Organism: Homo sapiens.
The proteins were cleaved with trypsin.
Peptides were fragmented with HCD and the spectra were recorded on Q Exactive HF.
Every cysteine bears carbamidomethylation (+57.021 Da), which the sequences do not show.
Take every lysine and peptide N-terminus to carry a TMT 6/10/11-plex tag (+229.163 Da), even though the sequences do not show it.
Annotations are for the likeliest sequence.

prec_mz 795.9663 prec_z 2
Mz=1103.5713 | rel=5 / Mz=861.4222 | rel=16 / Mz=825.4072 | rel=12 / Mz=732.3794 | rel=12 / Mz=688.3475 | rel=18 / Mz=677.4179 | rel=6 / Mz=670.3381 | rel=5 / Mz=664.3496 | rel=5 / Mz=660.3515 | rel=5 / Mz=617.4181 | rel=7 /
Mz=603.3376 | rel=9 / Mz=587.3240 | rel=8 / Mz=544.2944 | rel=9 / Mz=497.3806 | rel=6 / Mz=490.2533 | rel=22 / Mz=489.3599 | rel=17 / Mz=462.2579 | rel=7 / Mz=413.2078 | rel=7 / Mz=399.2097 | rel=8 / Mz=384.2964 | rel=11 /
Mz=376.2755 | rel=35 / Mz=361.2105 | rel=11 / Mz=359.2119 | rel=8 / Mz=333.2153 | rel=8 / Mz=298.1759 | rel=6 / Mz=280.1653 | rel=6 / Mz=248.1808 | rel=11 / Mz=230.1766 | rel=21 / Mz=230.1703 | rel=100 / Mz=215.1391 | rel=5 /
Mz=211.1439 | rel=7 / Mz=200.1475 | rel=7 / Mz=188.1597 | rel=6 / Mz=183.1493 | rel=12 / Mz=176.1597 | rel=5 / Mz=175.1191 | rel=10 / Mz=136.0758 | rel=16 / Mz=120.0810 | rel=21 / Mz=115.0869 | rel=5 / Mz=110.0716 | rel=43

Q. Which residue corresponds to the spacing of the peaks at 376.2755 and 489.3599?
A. The separation is 113.0844, consistent with leucine or isoleucine (L/I) at residue mass 113.0841.

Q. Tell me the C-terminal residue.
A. Residue: lysine (K).

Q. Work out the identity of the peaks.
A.
ion	m/z
y1+ +K	376.28
y2+ +L	489.36
y3+ +Q	617.42
b1+ +M	361.21
b2+ +E	490.25
b3+ +L	603.34
b4+ +Q(+0.98)	732.38
b5+ +E	861.42
a1+	333.22
a2+	462.26
cleaved tag	230.17

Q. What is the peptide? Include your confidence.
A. MELQ(+0.98)EIQLK [90%]; MEIQ(+0.98)EIQLK [10%]

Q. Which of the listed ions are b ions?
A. b1, b2, b3, b4 and b5.